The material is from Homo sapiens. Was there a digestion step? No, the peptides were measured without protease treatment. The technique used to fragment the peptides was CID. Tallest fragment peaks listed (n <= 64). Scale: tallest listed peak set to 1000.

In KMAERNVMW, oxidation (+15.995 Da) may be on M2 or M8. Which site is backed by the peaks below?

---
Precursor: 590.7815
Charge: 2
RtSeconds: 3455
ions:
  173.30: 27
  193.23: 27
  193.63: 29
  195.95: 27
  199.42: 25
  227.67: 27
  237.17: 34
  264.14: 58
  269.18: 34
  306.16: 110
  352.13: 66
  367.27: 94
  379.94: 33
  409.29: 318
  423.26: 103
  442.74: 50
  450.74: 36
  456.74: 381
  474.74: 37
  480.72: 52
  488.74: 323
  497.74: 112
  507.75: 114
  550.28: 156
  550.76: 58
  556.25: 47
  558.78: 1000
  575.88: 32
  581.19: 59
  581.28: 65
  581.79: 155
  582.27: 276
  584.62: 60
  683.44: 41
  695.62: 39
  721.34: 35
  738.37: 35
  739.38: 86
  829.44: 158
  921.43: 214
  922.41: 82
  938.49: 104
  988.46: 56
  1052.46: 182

The modification must be on M8, not on M2, to fit y2 at 352.13, b7 at 829.44 and y7 at 921.43. The modified site is M8, giving KMAERNVM(ox)W.

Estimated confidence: confident
Fragment annotation: 352.13 -> y2, 488.74 -> b8++, 558.78 -> prec-CH4SO++, 582.27 -> prec-NH3++, 721.34 -> y5, 829.44 -> b7, 921.43 -> y7, 988.46 -> y8-CH4SO, 1052.46 -> y8